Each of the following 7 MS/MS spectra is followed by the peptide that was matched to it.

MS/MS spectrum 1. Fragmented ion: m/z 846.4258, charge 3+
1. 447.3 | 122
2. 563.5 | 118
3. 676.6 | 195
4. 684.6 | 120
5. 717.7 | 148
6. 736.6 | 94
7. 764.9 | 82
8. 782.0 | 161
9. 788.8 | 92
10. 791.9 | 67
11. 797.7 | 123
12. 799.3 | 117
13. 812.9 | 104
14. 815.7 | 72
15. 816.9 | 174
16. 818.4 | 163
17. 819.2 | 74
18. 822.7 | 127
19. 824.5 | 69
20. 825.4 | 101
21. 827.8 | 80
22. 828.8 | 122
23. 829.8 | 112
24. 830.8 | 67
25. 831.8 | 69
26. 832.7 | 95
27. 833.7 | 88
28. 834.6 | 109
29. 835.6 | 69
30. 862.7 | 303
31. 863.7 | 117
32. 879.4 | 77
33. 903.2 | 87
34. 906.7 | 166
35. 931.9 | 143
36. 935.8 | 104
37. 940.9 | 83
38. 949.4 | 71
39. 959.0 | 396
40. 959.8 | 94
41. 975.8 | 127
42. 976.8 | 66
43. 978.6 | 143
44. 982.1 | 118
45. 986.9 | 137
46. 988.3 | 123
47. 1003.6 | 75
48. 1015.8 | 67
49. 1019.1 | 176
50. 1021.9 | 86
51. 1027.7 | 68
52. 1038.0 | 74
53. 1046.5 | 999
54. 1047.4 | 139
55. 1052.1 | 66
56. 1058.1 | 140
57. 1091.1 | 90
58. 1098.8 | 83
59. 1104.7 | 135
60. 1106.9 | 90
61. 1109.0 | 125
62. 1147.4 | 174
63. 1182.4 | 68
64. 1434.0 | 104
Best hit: FPSDPPHQPTPTEMLWIQLFR
Probability: 99%
Molecular formula: C119H173N29O31S
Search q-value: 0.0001
Fragment matches:
1. 447.3 | 122 "b4"
2. 563.5 | 118 "y4"
3. 676.6 | 195 "y5"
4. 684.6 | 120 "unassigned"
5. 717.7 | 148 "y11^2"
6. 736.6 | 94 "unassigned"
7. 764.9 | 82 "unassigned"
8. 782.0 | 161 "b14^2"
9. 788.8 | 92 "unassigned"
10. 791.9 | 67 "unassigned"
11. 797.7 | 123 "y20^3"
12. 799.3 | 117 "unassigned"
13. 812.9 | 104 "unassigned"
14. 815.7 | 72 "unassigned"
15. 816.9 | 174 "y13^2"
16. 818.4 | 163 "unassigned"
17. 819.2 | 74 "unassigned"
18. 822.7 | 127 "unassigned"
19. 824.5 | 69 "unassigned"
20. 825.4 | 101 "unassigned"
21. 827.8 | 80 "unassigned"
22. 828.8 | 122 "unassigned"
23. 829.8 | 112 "unassigned"
24. 830.8 | 67 "unassigned"
25. 831.8 | 69 "unassigned"
26. 832.7 | 95 "unassigned"
27. 833.7 | 88 "unassigned"
28. 834.6 | 109 "unassigned"
29. 835.6 | 69 "unassigned"
30. 862.7 | 303 "y6"
31. 863.7 | 117 "y6 iso1"
32. 879.4 | 77 "unassigned"
33. 903.2 | 87 "unassigned"
34. 906.7 | 166 "b8"
35. 931.9 | 143 "b16^2"
36. 935.8 | 104 "unassigned"
37. 940.9 | 83 "unassigned"
38. 949.4 | 71 "y15^2"
39. 959.0 | 396 "unassigned"
40. 959.8 | 94 "unassigned"
41. 975.8 | 127 "y7"
42. 976.8 | 66 "y7 iso1"
43. 978.6 | 143 "unassigned"
44. 982.1 | 118 "unassigned"
45. 986.9 | 137 "unassigned"
46. 988.3 | 123 "b17^2"
47. 1003.6 | 75 "b9"
48. 1015.8 | 67 "unassigned"
49. 1019.1 | 176 "unassigned"
50. 1021.9 | 86 "unassigned"
51. 1027.7 | 68 "unassigned"
52. 1038.0 | 74 "unassigned"
53. 1046.5 | 999 "y17^2"
54. 1047.4 | 139 "unassigned"
55. 1052.1 | 66 "b18^2"
56. 1058.1 | 140 "unassigned"
57. 1091.1 | 90 "unassigned"
58. 1098.8 | 83 "unassigned"
59. 1104.7 | 135 "b10"
60. 1106.9 | 90 "y8"
61. 1109.0 | 125 "unassigned"
62. 1147.4 | 174 "y19^2"
63. 1182.4 | 68 "b20^2"
64. 1434.0 | 104 "y11"

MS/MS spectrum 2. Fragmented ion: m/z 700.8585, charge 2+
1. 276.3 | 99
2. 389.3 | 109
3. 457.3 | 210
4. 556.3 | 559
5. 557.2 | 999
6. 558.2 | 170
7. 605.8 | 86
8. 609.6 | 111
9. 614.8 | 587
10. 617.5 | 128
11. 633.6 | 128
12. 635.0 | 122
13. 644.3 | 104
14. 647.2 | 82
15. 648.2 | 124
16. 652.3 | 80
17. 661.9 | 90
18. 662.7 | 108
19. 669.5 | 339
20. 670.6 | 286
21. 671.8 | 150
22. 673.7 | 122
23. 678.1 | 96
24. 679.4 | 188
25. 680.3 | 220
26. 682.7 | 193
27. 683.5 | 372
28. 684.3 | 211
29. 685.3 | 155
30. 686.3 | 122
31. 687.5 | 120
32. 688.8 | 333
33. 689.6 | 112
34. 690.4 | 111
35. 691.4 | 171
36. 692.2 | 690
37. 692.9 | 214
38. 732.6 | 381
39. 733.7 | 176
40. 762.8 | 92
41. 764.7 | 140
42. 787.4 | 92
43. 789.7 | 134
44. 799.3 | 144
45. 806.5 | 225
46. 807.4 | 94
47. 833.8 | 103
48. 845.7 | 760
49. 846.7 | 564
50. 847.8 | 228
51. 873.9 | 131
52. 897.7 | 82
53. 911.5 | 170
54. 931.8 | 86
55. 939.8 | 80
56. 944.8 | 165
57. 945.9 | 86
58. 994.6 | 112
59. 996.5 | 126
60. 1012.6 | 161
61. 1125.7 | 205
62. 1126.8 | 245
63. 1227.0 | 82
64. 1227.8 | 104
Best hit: [Acetyl]-MDPAVLDDIITR
Probability: 99%
Molecular formula: C60H101N15O21S
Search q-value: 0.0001
Taxon: Selaginella moellendorffii
Fragment matches:
1. 276.3 | 99 "y2"
2. 389.3 | 109 "y3"
3. 457.3 | 210 "b4"
4. 556.3 | 559 "b5"
5. 557.2 | 999 "y10^2"
6. 558.2 | 170 "unassigned"
7. 605.8 | 86 "unassigned"
8. 609.6 | 111 "unassigned"
9. 614.8 | 587 "y11^2"
10. 617.5 | 128 "y5"
11. 633.6 | 128 "unassigned"
12. 635.0 | 122 "unassigned"
13. 644.3 | 104 "unassigned"
14. 647.2 | 82 "unassigned"
15. 648.2 | 124 "unassigned"
16. 652.3 | 80 "unassigned"
17. 661.9 | 90 "unassigned"
18. 662.7 | 108 "unassigned"
19. 669.5 | 339 "b6"
20. 670.6 | 286 "unassigned"
21. 671.8 | 150 "unassigned"
22. 673.7 | 122 "unassigned"
23. 678.1 | 96 "unassigned"
24. 679.4 | 188 "unassigned"
25. 680.3 | 220 "unassigned"
26. 682.7 | 193 "unassigned"
27. 683.5 | 372 "unassigned"
28. 684.3 | 211 "unassigned"
29. 685.3 | 155 "unassigned"
30. 686.3 | 122 "unassigned"
31. 687.5 | 120 "unassigned"
32. 688.8 | 333 "unassigned"
33. 689.6 | 112 "unassigned"
34. 690.4 | 111 "unassigned"
35. 691.4 | 171 "unassigned"
36. 692.2 | 690 "parent-18^2"
37. 692.9 | 214 "unassigned"
38. 732.6 | 381 "y6"
39. 733.7 | 176 "y6 iso1"
40. 762.8 | 92 "unassigned"
41. 764.7 | 140 "unassigned"
42. 787.4 | 92 "unassigned"
43. 789.7 | 134 "unassigned"
44. 799.3 | 144 "unassigned"
45. 806.5 | 225 "unassigned"
46. 807.4 | 94 "unassigned"
47. 833.8 | 103 "unassigned"
48. 845.7 | 760 "y7"
49. 846.7 | 564 "unassigned"
50. 847.8 | 228 "unassigned"
51. 873.9 | 131 "unassigned"
52. 897.7 | 82 "unassigned"
53. 911.5 | 170 "unassigned"
54. 931.8 | 86 "unassigned"
55. 939.8 | 80 "unassigned"
56. 944.8 | 165 "y8"
57. 945.9 | 86 "y8 iso1"
58. 994.6 | 112 "b9-18"
59. 996.5 | 126 "unassigned"
60. 1012.6 | 161 "b9"
61. 1125.7 | 205 "b10"
62. 1126.8 | 245 "unassigned"
63. 1227.0 | 82 "unassigned"
64. 1227.8 | 104 "y11"

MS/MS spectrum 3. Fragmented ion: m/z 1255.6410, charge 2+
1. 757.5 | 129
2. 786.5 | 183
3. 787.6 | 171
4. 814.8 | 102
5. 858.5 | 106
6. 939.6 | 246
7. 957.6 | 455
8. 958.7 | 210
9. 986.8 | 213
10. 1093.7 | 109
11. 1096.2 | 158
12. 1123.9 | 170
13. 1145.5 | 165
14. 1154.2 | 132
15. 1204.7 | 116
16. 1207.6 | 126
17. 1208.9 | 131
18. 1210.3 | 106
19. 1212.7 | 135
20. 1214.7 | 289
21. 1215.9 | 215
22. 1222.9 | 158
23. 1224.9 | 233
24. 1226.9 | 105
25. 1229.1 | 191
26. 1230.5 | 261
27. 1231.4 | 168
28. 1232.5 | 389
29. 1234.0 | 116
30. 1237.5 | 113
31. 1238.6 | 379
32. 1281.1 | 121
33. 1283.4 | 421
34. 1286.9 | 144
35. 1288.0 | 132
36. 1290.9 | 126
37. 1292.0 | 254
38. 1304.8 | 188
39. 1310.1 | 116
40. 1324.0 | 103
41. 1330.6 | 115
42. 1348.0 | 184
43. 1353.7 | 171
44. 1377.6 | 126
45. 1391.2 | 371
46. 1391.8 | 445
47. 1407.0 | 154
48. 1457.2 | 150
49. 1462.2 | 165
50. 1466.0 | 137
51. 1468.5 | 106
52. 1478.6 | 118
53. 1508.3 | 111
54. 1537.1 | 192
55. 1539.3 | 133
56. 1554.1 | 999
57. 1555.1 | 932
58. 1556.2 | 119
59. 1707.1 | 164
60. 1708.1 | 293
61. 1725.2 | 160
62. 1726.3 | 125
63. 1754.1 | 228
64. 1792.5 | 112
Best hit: AGHVNYDTVPGIVYTHPEVASVGK
Probability: 90%
Molecular formula: C113H172N30O35
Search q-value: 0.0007
Fragment matches:
1. 757.5 | 129 "b7"
2. 786.5 | 183 "y8"
3. 787.6 | 171 "unassigned"
4. 814.8 | 102 "unassigned"
5. 858.5 | 106 "b8"
6. 939.6 | 246 "b9-18"
7. 957.6 | 455 "b9"
8. 958.7 | 210 "b9 iso1"
9. 986.8 | 213 "unassigned"
10. 1093.7 | 109 "b11-18"
11. 1096.2 | 158 "unassigned"
12. 1123.9 | 170 "unassigned"
13. 1145.5 | 165 "unassigned"
14. 1154.2 | 132 "unassigned"
15. 1204.7 | 116 "unassigned"
16. 1207.6 | 126 "b12-17"
17. 1208.9 | 131 "unassigned"
18. 1210.3 | 106 "unassigned"
19. 1212.7 | 135 "unassigned"
20. 1214.7 | 289 "unassigned"
21. 1215.9 | 215 "unassigned"
22. 1222.9 | 158 "unassigned"
23. 1224.9 | 233 "b12"
24. 1226.9 | 105 "unassigned"
25. 1229.1 | 191 "unassigned"
26. 1230.5 | 261 "unassigned"
27. 1231.4 | 168 "unassigned"
28. 1232.5 | 389 "unassigned"
29. 1234.0 | 116 "unassigned"
30. 1237.5 | 113 "unassigned"
31. 1238.6 | 379 "unassigned"
32. 1281.1 | 121 "unassigned"
33. 1283.4 | 421 "unassigned"
34. 1286.9 | 144 "y12"
35. 1288.0 | 132 "y12 iso1"
36. 1290.9 | 126 "unassigned"
37. 1292.0 | 254 "unassigned"
38. 1304.8 | 188 "unassigned"
39. 1310.1 | 116 "unassigned"
40. 1324.0 | 103 "b13"
41. 1330.6 | 115 "unassigned"
42. 1348.0 | 184 "unassigned"
43. 1353.7 | 171 "unassigned"
44. 1377.6 | 126 "unassigned"
45. 1391.2 | 371 "unassigned"
46. 1391.8 | 445 "unassigned"
47. 1407.0 | 154 "unassigned"
48. 1457.2 | 150 "unassigned"
49. 1462.2 | 165 "unassigned"
50. 1466.0 | 137 "unassigned"
51. 1468.5 | 106 "unassigned"
52. 1478.6 | 118 "unassigned"
53. 1508.3 | 111 "unassigned"
54. 1537.1 | 192 "unassigned"
55. 1539.3 | 133 "unassigned"
56. 1554.1 | 999 "y15"
57. 1555.1 | 932 "y15 iso1"
58. 1556.2 | 119 "unassigned"
59. 1707.1 | 164 "b16-18"
60. 1708.1 | 293 "unassigned"
61. 1725.2 | 160 "b16"
62. 1726.3 | 125 "b16 iso1"
63. 1754.1 | 228 "y17"
64. 1792.5 | 112 "unassigned"

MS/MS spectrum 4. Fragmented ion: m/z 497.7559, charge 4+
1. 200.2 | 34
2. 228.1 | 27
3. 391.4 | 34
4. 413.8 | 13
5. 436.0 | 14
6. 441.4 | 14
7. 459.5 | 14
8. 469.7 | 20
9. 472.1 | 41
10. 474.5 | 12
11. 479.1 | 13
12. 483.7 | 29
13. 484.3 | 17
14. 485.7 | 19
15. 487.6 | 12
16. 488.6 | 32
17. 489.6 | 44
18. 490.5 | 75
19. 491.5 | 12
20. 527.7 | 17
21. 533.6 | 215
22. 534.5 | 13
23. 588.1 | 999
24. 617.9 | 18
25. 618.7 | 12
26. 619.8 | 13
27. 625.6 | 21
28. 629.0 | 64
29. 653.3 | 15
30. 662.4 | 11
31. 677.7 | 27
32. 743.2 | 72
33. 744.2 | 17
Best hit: NLYIMDAIHGEEASLRR
Probability: 99%
Molecular formula: C85H138N26O27S
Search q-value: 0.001
Fragment matches:
1. 200.2 | 34 "a2"
2. 228.1 | 27 "b2"
3. 391.4 | 34 "b3"
4. 413.8 | 13 "unassigned"
5. 436.0 | 14 "unassigned"
6. 441.4 | 14 "unassigned"
7. 459.5 | 14 "unassigned"
8. 469.7 | 20 "unassigned"
9. 472.1 | 41 "unassigned"
10. 474.5 | 12 "unassigned"
11. 479.1 | 13 "unassigned"
12. 483.7 | 29 "unassigned"
13. 484.3 | 17 "unassigned"
14. 485.7 | 19 "unassigned"
15. 487.6 | 12 "unassigned"
16. 488.6 | 32 "unassigned"
17. 489.6 | 44 "unassigned"
18. 490.5 | 75 "unassigned"
19. 491.5 | 12 "unassigned"
20. 527.7 | 17 "unassigned"
21. 533.6 | 215 "y14^3"
22. 534.5 | 13 "unassigned"
23. 588.1 | 999 "y15^3"
24. 617.9 | 18 "unassigned"
25. 618.7 | 12 "unassigned"
26. 619.8 | 13 "unassigned"
27. 625.6 | 21 "y16^3"
28. 629.0 | 64 "unassigned"
29. 653.3 | 15 "unassigned"
30. 662.4 | 11 "unassigned"
31. 677.7 | 27 "y12^2"
32. 743.2 | 72 "y13^2"
33. 744.2 | 17 "unassigned"

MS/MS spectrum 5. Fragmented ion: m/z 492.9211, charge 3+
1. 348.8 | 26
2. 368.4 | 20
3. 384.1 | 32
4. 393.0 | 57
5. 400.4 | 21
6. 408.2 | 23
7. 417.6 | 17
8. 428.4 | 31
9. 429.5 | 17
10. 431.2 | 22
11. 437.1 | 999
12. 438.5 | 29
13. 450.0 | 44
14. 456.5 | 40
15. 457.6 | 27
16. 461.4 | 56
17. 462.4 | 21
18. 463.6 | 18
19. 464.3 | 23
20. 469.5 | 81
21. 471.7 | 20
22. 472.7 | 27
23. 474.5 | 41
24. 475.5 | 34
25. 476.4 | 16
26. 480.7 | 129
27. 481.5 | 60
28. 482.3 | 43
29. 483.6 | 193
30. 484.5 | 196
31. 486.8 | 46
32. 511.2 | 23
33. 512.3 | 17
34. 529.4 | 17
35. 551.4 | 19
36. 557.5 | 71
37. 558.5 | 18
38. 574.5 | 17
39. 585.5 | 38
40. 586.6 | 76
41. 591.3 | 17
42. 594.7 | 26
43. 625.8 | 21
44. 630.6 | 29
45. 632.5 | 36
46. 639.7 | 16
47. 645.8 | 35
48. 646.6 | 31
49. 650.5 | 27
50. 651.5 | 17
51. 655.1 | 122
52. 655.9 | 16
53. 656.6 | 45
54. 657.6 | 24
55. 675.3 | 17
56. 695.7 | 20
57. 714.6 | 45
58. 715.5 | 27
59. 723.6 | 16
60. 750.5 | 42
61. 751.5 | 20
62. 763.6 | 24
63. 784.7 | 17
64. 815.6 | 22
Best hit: APHASDAIEFYKK
Probability: 99%
Molecular formula: C68H101N17O20
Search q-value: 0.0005
Fragment matches:
1. 348.8 | 26 "unassigned"
2. 368.4 | 20 "unassigned"
3. 384.1 | 32 "unassigned"
4. 393.0 | 57 "unassigned"
5. 400.4 | 21 "unassigned"
6. 408.2 | 23 "unassigned"
7. 417.6 | 17 "unassigned"
8. 428.4 | 31 "unassigned"
9. 429.5 | 17 "unassigned"
10. 431.2 | 22 "unassigned"
11. 437.1 | 999 "y11^3"
12. 438.5 | 29 "unassigned"
13. 450.0 | 44 "unassigned"
14. 456.5 | 40 "unassigned"
15. 457.6 | 27 "unassigned"
16. 461.4 | 56 "unassigned"
17. 462.4 | 21 "unassigned"
18. 463.6 | 18 "unassigned"
19. 464.3 | 23 "b5"
20. 469.5 | 81 "y12^3"
21. 471.7 | 20 "unassigned"
22. 472.7 | 27 "unassigned"
23. 474.5 | 41 "unassigned"
24. 475.5 | 34 "unassigned"
25. 476.4 | 16 "unassigned"
26. 480.7 | 129 "unassigned"
27. 481.5 | 60 "unassigned"
28. 482.3 | 43 "unassigned"
29. 483.6 | 193 "unassigned"
30. 484.5 | 196 "unassigned"
31. 486.8 | 46 "unassigned"
32. 511.2 | 23 "unassigned"
33. 512.3 | 17 "unassigned"
34. 529.4 | 17 "unassigned"
35. 551.4 | 19 "unassigned"
36. 557.5 | 71 "unassigned"
37. 558.5 | 18 "unassigned"
38. 574.5 | 17 "unassigned"
39. 585.5 | 38 "unassigned"
40. 586.6 | 76 "unassigned"
41. 591.3 | 17 "unassigned"
42. 594.7 | 26 "unassigned"
43. 625.8 | 21 "unassigned"
44. 630.6 | 29 "unassigned"
45. 632.5 | 36 "unassigned"
46. 639.7 | 16 "unassigned"
47. 645.8 | 35 "unassigned"
48. 646.6 | 31 "unassigned"
49. 650.5 | 27 "unassigned"
50. 651.5 | 17 "unassigned"
51. 655.1 | 122 "y11^2"
52. 655.9 | 16 "unassigned"
53. 656.6 | 45 "unassigned"
54. 657.6 | 24 "unassigned"
55. 675.3 | 17 "unassigned"
56. 695.7 | 20 "unassigned"
57. 714.6 | 45 "unassigned"
58. 715.5 | 27 "unassigned"
59. 723.6 | 16 "unassigned"
60. 750.5 | 42 "unassigned"
61. 751.5 | 20 "unassigned"
62. 763.6 | 24 "unassigned"
63. 784.7 | 17 "unassigned"
64. 815.6 | 22 "unassigned"

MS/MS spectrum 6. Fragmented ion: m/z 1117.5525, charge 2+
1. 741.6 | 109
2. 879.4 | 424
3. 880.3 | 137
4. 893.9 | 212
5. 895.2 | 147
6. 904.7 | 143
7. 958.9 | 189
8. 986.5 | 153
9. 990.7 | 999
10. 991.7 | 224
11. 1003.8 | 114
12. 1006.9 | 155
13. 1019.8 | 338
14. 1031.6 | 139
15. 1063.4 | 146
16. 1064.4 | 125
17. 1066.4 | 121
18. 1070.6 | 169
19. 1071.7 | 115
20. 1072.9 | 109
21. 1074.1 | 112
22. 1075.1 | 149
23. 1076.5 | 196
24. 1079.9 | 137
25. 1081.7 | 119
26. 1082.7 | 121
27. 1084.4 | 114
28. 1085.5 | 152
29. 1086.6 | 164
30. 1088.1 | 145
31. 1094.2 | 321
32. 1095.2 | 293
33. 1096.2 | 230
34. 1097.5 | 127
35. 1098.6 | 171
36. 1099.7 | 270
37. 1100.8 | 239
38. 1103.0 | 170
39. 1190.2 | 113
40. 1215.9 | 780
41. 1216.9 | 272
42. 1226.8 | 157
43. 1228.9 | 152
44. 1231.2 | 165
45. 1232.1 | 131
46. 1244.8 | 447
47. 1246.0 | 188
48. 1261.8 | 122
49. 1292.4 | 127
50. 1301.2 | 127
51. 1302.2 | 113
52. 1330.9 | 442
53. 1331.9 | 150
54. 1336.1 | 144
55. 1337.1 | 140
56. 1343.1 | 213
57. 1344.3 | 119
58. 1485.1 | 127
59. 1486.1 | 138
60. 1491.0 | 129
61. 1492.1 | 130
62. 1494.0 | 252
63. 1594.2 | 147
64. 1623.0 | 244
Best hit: AVQLSIEYDPQPPFDSGSVGK
Probability: 90%
Molecular formula: C100H152N24O34
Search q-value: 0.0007
Taxon: Selaginella moellendorffii
Fragment matches:
1. 741.6 | 109 "b7"
2. 879.4 | 424 "unassigned"
3. 880.3 | 137 "unassigned"
4. 893.9 | 212 "unassigned"
5. 895.2 | 147 "unassigned"
6. 904.7 | 143 "b8"
7. 958.9 | 189 "unassigned"
8. 986.5 | 153 "unassigned"
9. 990.7 | 999 "y10"
10. 991.7 | 224 "unassigned"
11. 1003.8 | 114 "unassigned"
12. 1006.9 | 155 "unassigned"
13. 1019.8 | 338 "b9"
14. 1031.6 | 139 "unassigned"
15. 1063.4 | 146 "unassigned"
16. 1064.4 | 125 "unassigned"
17. 1066.4 | 121 "unassigned"
18. 1070.6 | 169 "unassigned"
19. 1071.7 | 115 "unassigned"
20. 1072.9 | 109 "unassigned"
21. 1074.1 | 112 "unassigned"
22. 1075.1 | 149 "unassigned"
23. 1076.5 | 196 "unassigned"
24. 1079.9 | 137 "unassigned"
25. 1081.7 | 119 "unassigned"
26. 1082.7 | 121 "unassigned"
27. 1084.4 | 114 "unassigned"
28. 1085.5 | 152 "unassigned"
29. 1086.6 | 164 "unassigned"
30. 1088.1 | 145 "unassigned"
31. 1094.2 | 321 "unassigned"
32. 1095.2 | 293 "unassigned"
33. 1096.2 | 230 "unassigned"
34. 1097.5 | 127 "unassigned"
35. 1098.6 | 171 "unassigned"
36. 1099.7 | 270 "b10-17"
37. 1100.8 | 239 "b10-17 iso1"
38. 1103.0 | 170 "unassigned"
39. 1190.2 | 113 "unassigned"
40. 1215.9 | 780 "y12"
41. 1216.9 | 272 "y12 iso1"
42. 1226.8 | 157 "b11-18"
43. 1228.9 | 152 "unassigned"
44. 1231.2 | 165 "unassigned"
45. 1232.1 | 131 "unassigned"
46. 1244.8 | 447 "b11"
47. 1246.0 | 188 "b11 iso1"
48. 1261.8 | 122 "unassigned"
49. 1292.4 | 127 "unassigned"
50. 1301.2 | 127 "unassigned"
51. 1302.2 | 113 "unassigned"
52. 1330.9 | 442 "y13"
53. 1331.9 | 150 "y13 iso1"
54. 1336.1 | 144 "unassigned"
55. 1337.1 | 140 "unassigned"
56. 1343.1 | 213 "unassigned"
57. 1344.3 | 119 "unassigned"
58. 1485.1 | 127 "unassigned"
59. 1486.1 | 138 "unassigned"
60. 1491.0 | 129 "unassigned"
61. 1492.1 | 130 "unassigned"
62. 1494.0 | 252 "y14"
63. 1594.2 | 147 "unassigned"
64. 1623.0 | 244 "y15"

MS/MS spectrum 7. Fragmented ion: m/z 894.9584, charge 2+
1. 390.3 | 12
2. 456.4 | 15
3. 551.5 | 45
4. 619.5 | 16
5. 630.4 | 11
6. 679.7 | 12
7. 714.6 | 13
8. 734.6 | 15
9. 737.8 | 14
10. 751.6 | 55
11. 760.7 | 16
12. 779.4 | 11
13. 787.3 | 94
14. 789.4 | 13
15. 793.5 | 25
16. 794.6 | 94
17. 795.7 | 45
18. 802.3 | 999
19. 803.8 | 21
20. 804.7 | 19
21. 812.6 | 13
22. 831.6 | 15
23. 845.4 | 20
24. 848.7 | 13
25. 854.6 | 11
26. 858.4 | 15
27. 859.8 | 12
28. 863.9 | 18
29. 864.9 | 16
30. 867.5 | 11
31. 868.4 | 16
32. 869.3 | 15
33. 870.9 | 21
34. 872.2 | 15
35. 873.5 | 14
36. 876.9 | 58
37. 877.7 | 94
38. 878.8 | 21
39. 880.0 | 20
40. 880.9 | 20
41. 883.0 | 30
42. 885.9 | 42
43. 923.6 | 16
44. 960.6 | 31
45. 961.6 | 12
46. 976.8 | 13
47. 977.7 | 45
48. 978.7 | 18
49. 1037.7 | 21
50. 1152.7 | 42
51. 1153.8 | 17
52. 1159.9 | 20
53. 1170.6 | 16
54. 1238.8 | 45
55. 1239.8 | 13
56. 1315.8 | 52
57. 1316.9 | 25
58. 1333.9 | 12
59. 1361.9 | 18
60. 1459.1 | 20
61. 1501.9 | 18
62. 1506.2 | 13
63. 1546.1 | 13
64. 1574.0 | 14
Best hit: VSPPTTDDYVYPPLPK
Probability: 90%
Molecular formula: C84H125N17O26
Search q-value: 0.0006
Fragment matches:
1. 390.3 | 12 "unassigned"
2. 456.4 | 15 "unassigned"
3. 551.5 | 45 "y5"
4. 619.5 | 16 "unassigned"
5. 630.4 | 11 "unassigned"
6. 679.7 | 12 "unassigned"
7. 714.6 | 13 "unassigned"
8. 734.6 | 15 "unassigned"
9. 737.8 | 14 "unassigned"
10. 751.6 | 55 "unassigned"
11. 760.7 | 16 "unassigned"
12. 779.4 | 11 "unassigned"
13. 787.3 | 94 "unassigned"
14. 789.4 | 13 "unassigned"
15. 793.5 | 25 "unassigned"
16. 794.6 | 94 "unassigned"
17. 795.7 | 45 "unassigned"
18. 802.3 | 999 "y14^2"
19. 803.8 | 21 "unassigned"
20. 804.7 | 19 "unassigned"
21. 812.6 | 13 "unassigned"
22. 831.6 | 15 "unassigned"
23. 845.4 | 20 "unassigned"
24. 848.7 | 13 "unassigned"
25. 854.6 | 11 "unassigned"
26. 858.4 | 15 "unassigned"
27. 859.8 | 12 "unassigned"
28. 863.9 | 18 "unassigned"
29. 864.9 | 16 "unassigned"
30. 867.5 | 11 "unassigned"
31. 868.4 | 16 "unassigned"
32. 869.3 | 15 "unassigned"
33. 870.9 | 21 "unassigned"
34. 872.2 | 15 "unassigned"
35. 873.5 | 14 "unassigned"
36. 876.9 | 58 "unassigned"
37. 877.7 | 94 "unassigned"
38. 878.8 | 21 "unassigned"
39. 880.0 | 20 "unassigned"
40. 880.9 | 20 "unassigned"
41. 883.0 | 30 "unassigned"
42. 885.9 | 42 "parent-18^2"
43. 923.6 | 16 "unassigned"
44. 960.6 | 31 "unassigned"
45. 961.6 | 12 "unassigned"
46. 976.8 | 13 "unassigned"
47. 977.7 | 45 "unassigned"
48. 978.7 | 18 "unassigned"
49. 1037.7 | 21 "unassigned"
50. 1152.7 | 42 "unassigned"
51. 1153.8 | 17 "unassigned"
52. 1159.9 | 20 "unassigned"
53. 1170.6 | 16 "unassigned"
54. 1238.8 | 45 "unassigned"
55. 1239.8 | 13 "unassigned"
56. 1315.8 | 52 "unassigned"
57. 1316.9 | 25 "unassigned"
58. 1333.9 | 12 "unassigned"
59. 1361.9 | 18 "unassigned"
60. 1459.1 | 20 "unassigned"
61. 1501.9 | 18 "unassigned"
62. 1506.2 | 13 "unassigned"
63. 1546.1 | 13 "unassigned"
64. 1574.0 | 14 "unassigned"

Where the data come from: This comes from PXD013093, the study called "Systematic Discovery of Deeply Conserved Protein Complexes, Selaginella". The origin of the sample is Selaginella moellendorffii. The digestion used trypsin. Instrument: Orbitrap Fusion Lumos. Fragment tolerance: 0.5 m/z.